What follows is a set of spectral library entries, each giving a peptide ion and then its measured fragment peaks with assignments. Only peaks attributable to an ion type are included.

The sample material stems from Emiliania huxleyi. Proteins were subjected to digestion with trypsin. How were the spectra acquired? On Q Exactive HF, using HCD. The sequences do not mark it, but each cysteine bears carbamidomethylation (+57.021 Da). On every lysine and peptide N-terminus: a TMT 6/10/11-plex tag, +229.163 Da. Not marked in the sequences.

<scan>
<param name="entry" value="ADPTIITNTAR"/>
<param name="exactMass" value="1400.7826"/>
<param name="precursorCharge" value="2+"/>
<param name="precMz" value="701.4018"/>
<m_z>112.087 158.093 175.119 181.097 199.108 216.098 230.170 273.213 294.181 301.207 312.192 416.234 596.325 614.335 699.424 727.419 968.552 986.564</m_z>
<relInt>4 10 29 5 4 4 100 20 5 29 5 74 5 8 3 11 4 43</relInt>
<annotation>"immonium R-NH3" "y1-NH3" "y1" "PT-H2O internal" "PT internal" "TN internal" "whole tag" "a1" "PTI-H2O internal" "b1" "PTI internal" "b2" "b4-H2O" "b4" "a5" "b5" "y9-H2O" "y9"</annotation>
</scan>
Match confidence: secure, 99%